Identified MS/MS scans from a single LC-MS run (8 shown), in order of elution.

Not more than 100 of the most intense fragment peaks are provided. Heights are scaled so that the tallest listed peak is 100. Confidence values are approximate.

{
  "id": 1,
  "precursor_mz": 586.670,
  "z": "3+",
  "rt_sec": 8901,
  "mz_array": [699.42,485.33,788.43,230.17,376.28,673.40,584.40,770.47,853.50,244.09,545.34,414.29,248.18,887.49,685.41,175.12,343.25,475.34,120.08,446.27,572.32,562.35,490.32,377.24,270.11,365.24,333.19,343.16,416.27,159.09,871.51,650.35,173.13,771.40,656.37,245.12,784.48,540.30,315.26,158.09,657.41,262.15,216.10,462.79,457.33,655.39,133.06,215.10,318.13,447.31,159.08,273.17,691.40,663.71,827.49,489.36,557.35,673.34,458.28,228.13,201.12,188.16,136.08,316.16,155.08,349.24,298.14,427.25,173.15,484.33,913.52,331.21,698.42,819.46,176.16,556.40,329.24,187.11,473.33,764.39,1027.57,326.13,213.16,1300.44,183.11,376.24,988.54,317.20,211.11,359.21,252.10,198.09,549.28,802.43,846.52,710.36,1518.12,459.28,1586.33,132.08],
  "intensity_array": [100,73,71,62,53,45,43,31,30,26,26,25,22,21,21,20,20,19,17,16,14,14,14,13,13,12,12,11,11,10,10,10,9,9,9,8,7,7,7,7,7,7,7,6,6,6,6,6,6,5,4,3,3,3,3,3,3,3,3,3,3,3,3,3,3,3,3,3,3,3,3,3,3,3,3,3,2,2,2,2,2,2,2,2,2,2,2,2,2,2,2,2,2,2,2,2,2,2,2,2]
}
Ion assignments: y1 175.12; y2 262.15; y3 333.19; y4 446.27; y5 545.34; y6 673.40; y7 788.43; y8 887.49; y9 988.54; b1 343.25; b2 414.29; b3 485.33; b4 584.40; b5 699.42; b6 770.47; b7 871.51; y1-NH3 158.09; y2-NH3 245.12; y3-NH3 316.16; y6-H2O 655.39; y6-NH3 656.37; y7-NH3 771.40; b7-H2O 853.50; a1 315.26; a3 457.33; a4 556.40; internal AS 159.08; internal TV-CO 173.13; internal TV-H2O 183.11; internal VD-CO 187.11; internal TV 201.12; internal VL 213.16; internal VD 215.10; internal N[Deamidated]Q-CO 216.10; internal QV 228.13; internal N[Deamidated]Q 244.09; internal VN[Deamidated]Q 343.16; cleaved tag 230.17
Proposed peptide: [TMT6plex]-LAAVDATVN[Deamidated]QVLASR (0.99)

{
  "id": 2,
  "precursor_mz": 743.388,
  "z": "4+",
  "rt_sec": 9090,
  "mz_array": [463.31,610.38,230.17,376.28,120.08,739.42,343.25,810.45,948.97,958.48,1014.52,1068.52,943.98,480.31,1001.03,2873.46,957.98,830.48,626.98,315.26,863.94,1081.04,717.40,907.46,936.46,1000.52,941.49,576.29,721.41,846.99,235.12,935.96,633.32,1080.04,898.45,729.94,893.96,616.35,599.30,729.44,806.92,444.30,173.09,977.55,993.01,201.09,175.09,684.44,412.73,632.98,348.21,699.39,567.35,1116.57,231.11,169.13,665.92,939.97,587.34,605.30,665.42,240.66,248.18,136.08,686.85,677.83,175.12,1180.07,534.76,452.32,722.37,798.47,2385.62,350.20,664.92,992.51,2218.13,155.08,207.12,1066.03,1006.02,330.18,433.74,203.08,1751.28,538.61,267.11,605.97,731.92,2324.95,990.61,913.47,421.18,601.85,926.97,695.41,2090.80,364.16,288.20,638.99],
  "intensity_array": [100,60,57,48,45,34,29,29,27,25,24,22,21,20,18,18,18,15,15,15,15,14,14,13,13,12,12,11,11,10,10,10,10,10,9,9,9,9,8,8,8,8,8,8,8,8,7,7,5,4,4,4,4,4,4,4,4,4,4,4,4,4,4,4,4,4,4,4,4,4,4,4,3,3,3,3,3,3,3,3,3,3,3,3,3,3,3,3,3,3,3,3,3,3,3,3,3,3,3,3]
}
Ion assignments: y1 376.28; y2 463.31; y3 610.38; y4 739.42; y5 810.45; y6 941.49; b1 343.25; b2 480.31; b2 2+ 240.66; b3 567.35; b4 695.41; b4 2+ 348.21; b5 2+ 412.73; b7 1068.52; b7 2+ 534.76; b11 2+ 806.92; b12 2+ 863.94; b12 3+ 576.29; b13 2+ 907.46; b13 3+ 605.30; b14 2+ 957.98; b14 3+ 638.99; b15 2+ 1014.52; b16 2+ 1080.04; b18 2+ 1180.07; y4-H2O 721.41; b6-NH3 936.46; b9-NH3 2+ 677.83; b13-H2O 2+ 898.45; b14-H2O 2+ 948.97; a1 315.26; a2 452.32; internal AE-CO 173.09; internal MA-CO 175.09; internal AE 201.09; internal MA 203.08; immonium F 120.08; cleaved tag 230.17; b14 2+ 13C 958.48
Proposed peptide: [TMT6plex]-LHSQEEDFRLQNSTLMAEFSK[TMT6plex] selected as M+2 (0.99)

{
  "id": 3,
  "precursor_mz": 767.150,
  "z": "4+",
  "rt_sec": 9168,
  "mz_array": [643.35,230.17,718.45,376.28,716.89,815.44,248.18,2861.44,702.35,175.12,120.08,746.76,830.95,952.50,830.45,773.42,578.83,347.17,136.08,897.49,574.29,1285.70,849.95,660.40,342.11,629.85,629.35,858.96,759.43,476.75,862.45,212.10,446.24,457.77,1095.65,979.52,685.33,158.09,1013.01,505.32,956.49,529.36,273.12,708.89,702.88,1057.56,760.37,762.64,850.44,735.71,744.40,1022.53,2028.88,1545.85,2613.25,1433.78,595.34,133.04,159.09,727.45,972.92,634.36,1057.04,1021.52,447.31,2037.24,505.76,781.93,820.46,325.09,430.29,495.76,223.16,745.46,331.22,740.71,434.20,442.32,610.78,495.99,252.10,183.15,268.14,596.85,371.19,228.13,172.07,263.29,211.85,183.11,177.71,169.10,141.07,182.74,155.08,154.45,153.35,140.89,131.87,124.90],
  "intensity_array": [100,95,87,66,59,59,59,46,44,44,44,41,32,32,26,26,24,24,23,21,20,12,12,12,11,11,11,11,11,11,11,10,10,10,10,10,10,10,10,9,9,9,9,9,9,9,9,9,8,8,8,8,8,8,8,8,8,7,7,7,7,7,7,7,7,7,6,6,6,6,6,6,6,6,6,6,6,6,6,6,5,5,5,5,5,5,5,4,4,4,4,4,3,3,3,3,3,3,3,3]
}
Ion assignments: y1 175.12; y3 347.17; y4 446.24; y5 574.29; y6 702.35; y7 815.44; y8 952.50; y8 2+ 476.75; y14 2+ 760.37; b1 331.22; b6 2+ 457.77; b8 2+ 578.83; b9 1285.70; b9 2+ 643.35; b10 2+ 716.89; b11 1545.85; b11 2+ 773.42; b12 2+ 830.45; b13 2+ 858.96; b16 2+ 1021.52; b17 2+ 1057.04; y1-NH3 158.09; y2-NH3 273.12; y6-NH3 685.33; b6-NH3 897.49; b13-H2O 2+ 849.95; b13-NH3 2+ 850.44; b16-NH3 2+ 1013.01; prec-NH3 4+ 762.64; internal GP 155.08; internal NG 172.07; internal PN 212.10; internal IN 228.13; immonium F 120.08; cleaved tag 230.17; b12 2+ 13C 830.95
Proposed peptide: [TMT6plex]-TNRLAELEEFINGPNNAHIQQVGDR selected as M+1 (0.99)

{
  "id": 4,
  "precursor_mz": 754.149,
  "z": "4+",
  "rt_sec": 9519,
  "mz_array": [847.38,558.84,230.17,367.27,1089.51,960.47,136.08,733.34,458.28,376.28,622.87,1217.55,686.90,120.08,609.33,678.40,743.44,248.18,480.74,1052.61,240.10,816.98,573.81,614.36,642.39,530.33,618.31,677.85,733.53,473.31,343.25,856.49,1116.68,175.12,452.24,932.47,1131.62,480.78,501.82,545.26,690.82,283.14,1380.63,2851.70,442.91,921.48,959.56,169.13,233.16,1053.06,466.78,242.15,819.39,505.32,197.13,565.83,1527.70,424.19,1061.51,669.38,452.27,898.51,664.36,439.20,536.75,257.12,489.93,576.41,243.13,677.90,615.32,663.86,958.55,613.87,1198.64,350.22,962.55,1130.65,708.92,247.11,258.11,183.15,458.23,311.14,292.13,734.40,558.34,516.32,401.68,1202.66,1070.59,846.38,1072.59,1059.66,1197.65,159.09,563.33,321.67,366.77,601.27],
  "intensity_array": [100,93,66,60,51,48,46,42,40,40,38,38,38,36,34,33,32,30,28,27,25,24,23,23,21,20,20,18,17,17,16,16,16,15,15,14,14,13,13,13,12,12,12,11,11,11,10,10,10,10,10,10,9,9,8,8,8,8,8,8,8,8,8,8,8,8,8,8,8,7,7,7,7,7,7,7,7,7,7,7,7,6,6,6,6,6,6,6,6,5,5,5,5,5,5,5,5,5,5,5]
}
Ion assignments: y1 376.28; y2 733.53; y2 2+ 367.27; y4 2+ 473.31; y5 2+ 501.82; y6 1059.66; y6 2+ 530.33; y7 1116.68; y7 2+ 558.84; y8 2+ 622.87; y9 2+ 686.90; y10 2+ 743.44; y11 2+ 816.98; y12 2+ 898.51; b1 343.25; b2 458.28; b3 618.31; b4 733.34; b5 847.38; b6 960.47; b7 1089.51; b9 1380.63; b10 1527.70; y8-H2O 2+ 613.87; y8-NH3 2+ 614.36; y9-H2O 2+ 677.90; y16-H2O 2+ 1131.62; a5 819.39; a6 932.47; a7 1061.51; internal EQ-H2O 240.10; internal IQ 242.15; internal LE 243.13; internal QQ 257.12; internal EQ 258.11; internal YF-CO 283.14; internal QY 292.13; internal YF 311.14; internal QYF 439.20; immonium F 120.08; immonium Y 136.08; cleaved tag 230.17; y9-H2O 2+ 13C 678.40
Proposed peptide: [TMT6plex]-IDC[Carbamidomethyl]DNLEQYFIQQGGGPDK[TMT6plex]K[TMT6plex] selected as M+1 (0.99)

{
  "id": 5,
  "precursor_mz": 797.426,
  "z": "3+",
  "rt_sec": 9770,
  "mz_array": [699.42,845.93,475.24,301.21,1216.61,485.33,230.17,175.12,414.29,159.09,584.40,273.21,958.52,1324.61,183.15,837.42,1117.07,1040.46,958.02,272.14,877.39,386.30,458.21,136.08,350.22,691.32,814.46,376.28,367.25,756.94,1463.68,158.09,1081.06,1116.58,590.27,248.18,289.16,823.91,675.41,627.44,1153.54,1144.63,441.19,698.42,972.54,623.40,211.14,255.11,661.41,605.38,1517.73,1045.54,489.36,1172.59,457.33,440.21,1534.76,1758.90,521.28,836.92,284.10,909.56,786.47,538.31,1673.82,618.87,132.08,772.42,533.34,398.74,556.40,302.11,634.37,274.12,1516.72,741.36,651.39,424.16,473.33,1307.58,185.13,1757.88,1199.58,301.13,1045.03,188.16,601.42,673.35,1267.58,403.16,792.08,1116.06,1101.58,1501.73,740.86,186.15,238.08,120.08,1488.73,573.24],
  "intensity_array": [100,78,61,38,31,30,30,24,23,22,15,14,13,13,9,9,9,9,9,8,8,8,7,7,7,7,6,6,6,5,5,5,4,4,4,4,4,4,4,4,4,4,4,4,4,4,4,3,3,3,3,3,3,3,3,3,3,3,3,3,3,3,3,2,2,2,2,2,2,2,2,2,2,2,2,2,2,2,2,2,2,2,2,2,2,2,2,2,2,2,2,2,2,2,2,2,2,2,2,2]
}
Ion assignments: y1 175.12; y2 289.16; y3 475.24; y4 590.27; y5 691.32; y6 877.39; y7 1040.46; y8 1153.54; y9 1267.58; y10 1324.61; y11 2+ 740.86; y13 2+ 845.93; y17 2+ 1045.03; b1 301.21; b2 414.29; b3 485.33; b4 584.40; b5 699.42; b7 909.56; b8 2+ 533.34; b10 2+ 618.87; b11 2+ 675.41; b12 2+ 756.94; b15 2+ 958.02; y1-NH3 158.09; y2-NH3 272.14; y3-NH3 458.21; y4-NH3 573.24; y10-NH3 1307.58; y11-NH3 1463.68; y13-NH3 1673.82; y13-H2O 2+ 836.92; y13-NH3 2+ 837.42; a1 273.21; a2 386.30; a3 457.33; a4 556.40; internal PI-CO 183.15; internal IA 185.13; internal PI 211.14; internal DW-CO 274.12; internal WN 301.13; internal DW 302.11; internal PIR 367.25; internal WTD 403.16; internal PIRGN 538.31; internal PIRGNL 651.39; immonium Y 136.08; immonium W 159.09; cleaved tag 230.17; y11 2+ 13C 741.36; b15 2+ 13C 958.52; y17 2+ 13C 1045.54
Proposed peptide: [TMT6plex]-AIAVDPIRGNLYWTDWNR selected as M+1 (0.99)

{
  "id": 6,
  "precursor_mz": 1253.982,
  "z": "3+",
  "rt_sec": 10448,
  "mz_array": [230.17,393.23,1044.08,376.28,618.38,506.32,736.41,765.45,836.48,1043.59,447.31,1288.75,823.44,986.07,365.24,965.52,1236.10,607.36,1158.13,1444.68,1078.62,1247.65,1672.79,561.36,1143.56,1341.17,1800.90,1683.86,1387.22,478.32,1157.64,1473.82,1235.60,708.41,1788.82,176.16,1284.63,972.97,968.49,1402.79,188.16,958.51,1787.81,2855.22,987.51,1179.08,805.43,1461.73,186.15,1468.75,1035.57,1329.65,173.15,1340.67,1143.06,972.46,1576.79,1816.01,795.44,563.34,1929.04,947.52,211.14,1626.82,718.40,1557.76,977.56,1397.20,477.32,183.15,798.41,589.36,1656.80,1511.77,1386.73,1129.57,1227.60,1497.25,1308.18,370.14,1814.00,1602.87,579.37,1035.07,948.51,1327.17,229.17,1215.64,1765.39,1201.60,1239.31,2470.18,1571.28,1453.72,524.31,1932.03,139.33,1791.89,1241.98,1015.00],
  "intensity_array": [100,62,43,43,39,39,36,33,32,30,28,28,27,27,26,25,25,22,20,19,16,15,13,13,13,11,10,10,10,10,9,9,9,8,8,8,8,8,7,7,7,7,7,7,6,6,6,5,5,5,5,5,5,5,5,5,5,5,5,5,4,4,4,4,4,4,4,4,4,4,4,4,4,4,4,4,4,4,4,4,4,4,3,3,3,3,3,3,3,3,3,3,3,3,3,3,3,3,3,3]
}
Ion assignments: y1 376.28; y2 447.31; y3 561.36; y4 618.38; y5 765.45; y6 836.48; y7 965.52; y8 1078.62; y10 1288.75; y11 1402.79; y12 1473.82; y13 1602.87; y16 2+ 986.07; y17 2+ 1043.59; y19 2+ 1157.64; y24 2+ 1386.73; y26 2+ 1511.77; y28 2+ 1626.82; b1 393.23; b2 506.32; b3 607.36; b4 736.41; b5 823.44; b9 1201.60; b10 1329.65; b11 1444.68; b12 1557.76; b13 1672.79; b14 1787.81; b15 2+ 972.46; b18 2+ 1143.06; b20 2470.18; b20 2+ 1235.60; b22 2+ 1340.67; b24 2+ 1461.73; b25 2+ 1497.25; y7-H2O 947.52; y16-NH3 2+ 977.56; y17-NH3 2+ 1035.07; b3-H2O 589.36; b4-H2O 718.40; b5-H2O 805.43; b6-H2O 968.49; a1 365.24; a2 478.32; a3 579.37; a4 708.41; a5 795.44; prec-NH3 3+ 1247.65; internal PL-CO 183.15; internal PL 211.14; internal PLLEA 524.31; cleaved tag 230.17; b15 2+ 13C 972.97; y17-NH3 2+ 13C 1035.57; b18 2+ 13C 1143.56; y19 2+ 13C 1158.13; b20 2+ 13C 1236.10; b22 2+ 13C 1341.17; b14 13C 1788.82
Proposed peptide: [TMT6plex]-YLTESYGTGQDIDDRIVEANPLLEAFGNAK[TMT6plex] selected as M+2 (0.99)

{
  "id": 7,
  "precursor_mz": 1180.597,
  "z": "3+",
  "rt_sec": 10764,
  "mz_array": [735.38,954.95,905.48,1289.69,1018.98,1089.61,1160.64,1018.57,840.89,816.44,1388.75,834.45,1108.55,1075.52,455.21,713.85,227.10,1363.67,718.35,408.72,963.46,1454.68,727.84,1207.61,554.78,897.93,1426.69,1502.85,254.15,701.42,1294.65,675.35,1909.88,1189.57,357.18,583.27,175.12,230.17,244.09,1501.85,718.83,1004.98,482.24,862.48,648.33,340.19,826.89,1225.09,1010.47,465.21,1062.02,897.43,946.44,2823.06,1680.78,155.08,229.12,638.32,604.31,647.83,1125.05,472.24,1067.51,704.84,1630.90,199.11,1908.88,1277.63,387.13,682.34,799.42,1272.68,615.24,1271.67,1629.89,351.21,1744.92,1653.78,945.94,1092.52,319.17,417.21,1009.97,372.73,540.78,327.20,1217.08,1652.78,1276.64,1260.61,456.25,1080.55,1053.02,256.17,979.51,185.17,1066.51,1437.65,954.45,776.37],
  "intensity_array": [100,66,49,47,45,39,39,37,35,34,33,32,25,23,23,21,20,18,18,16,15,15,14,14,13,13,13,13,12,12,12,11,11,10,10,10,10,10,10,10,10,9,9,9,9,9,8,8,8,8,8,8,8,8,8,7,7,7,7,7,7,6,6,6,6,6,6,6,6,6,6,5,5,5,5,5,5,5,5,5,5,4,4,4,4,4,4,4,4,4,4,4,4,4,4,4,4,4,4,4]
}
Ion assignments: y1 175.12; y3 319.17; y4 482.24; y6 638.32; y7 735.38; y8 834.45; y9 905.48; y10 1018.57; y11 1089.61; y12 1160.64; y13 1289.69; y14 1388.75; y15 1501.85; y16 1629.89; y17 1744.92; b4 701.42; b4 2+ 351.21; b5 816.44; b5 2+ 408.72; b6 979.51; b7 1108.55; b7 2+ 554.78; b8 1207.61; b8 2+ 604.31; b9 1294.65; b9 2+ 647.83; b10 1454.68; b10 2+ 727.84; b11 2+ 776.37; b12 1680.78; b12 2+ 840.89; b13 2+ 897.43; b14 1908.88; b14 2+ 954.95; b15 2+ 1018.98; b16 2+ 1075.52; b17 2+ 1125.05; b18 2+ 1189.57; b19 2+ 1225.09; b20 2+ 1260.61; y4-NH3 465.21; y7-NH3 718.35; y13-H2O 1271.67; b5-NH3 799.42; b9-H2O 1276.64; b10-NH3 1437.65; b10-H2O 2+ 718.83; b14-H2O 2+ 945.94; b15-H2O 2+ 1009.97; b15-NH3 2+ 1010.47; b16-H2O 2+ 1066.51; a7 1080.55; a10 1426.69; a12 1652.78; internal PG 155.08; internal PE-CO 199.11; internal PE 227.10; internal EV 229.12; internal DQ 244.09; internal VPG 254.15; internal AAL 256.17; internal AALA 327.20; internal PEL 340.19; internal LDQ 357.18; internal C[Carbamidomethyl]PE 387.13; internal PGVY 417.21; internal PELD 455.21; internal DQLV 456.25; internal PELDQ 583.27; cleaved tag 230.17; b9 2+ 13C 648.33; b13 2+ 13C 897.93; b14-H2O 2+ 13C 946.44; y13-H2O 13C 1272.68; b9-H2O 13C 1277.63; y15 13C 1502.85; y16 13C 1630.90; a12 13C 1653.78; b14 13C 1909.88
Proposed peptide: [TMT6plex]-SLRDDYEVSC[Carbamidomethyl]PELDQLVEAALAVPGVYGSR selected as M+2 (0.99)

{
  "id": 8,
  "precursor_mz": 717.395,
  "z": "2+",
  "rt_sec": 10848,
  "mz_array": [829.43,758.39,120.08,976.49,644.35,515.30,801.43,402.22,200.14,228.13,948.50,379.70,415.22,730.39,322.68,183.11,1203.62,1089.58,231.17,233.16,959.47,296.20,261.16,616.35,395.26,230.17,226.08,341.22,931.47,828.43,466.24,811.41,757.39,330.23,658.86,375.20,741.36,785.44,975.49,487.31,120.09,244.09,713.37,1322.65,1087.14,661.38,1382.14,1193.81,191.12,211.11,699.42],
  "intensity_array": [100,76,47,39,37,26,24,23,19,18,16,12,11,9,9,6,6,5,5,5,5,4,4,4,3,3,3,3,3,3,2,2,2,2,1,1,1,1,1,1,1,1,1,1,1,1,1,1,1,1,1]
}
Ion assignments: y2 231.17; b2 402.22; b3 515.30; b4 644.35; b5 758.39; b6 829.43; b7 976.49; b8 1089.58; b9 1203.62; b5-NH3 741.36; b6-H2O 811.41; b7-NH3 959.47; a3 487.31; a4 616.35; a5 730.39; a6 801.43; a7 948.50; internal LN-CO 200.14; internal EN-H2O 226.08; internal LN 228.13; internal FL-CO 233.16; internal EN 244.09; internal FL 261.16; internal LNL 341.22; internal FLN 375.20; immonium F 120.08; cleaved tag 230.17
Proposed peptide: [TMT6plex]-GDLENAFLNLV (0.99)

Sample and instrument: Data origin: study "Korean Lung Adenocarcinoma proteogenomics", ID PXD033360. The sample was taken from Homo sapiens. Sample details: material: lung tissue; clinical group: never-smoker lung adenocarcinoma without EGFR or ALK alteration; extract: tryptic peptides, high-pH reversed-phase fraction, global proteome; fraction: 16. Proteins were cut into peptides with trypsin. Instrument and fragmentation method: Q Exactive, HCD.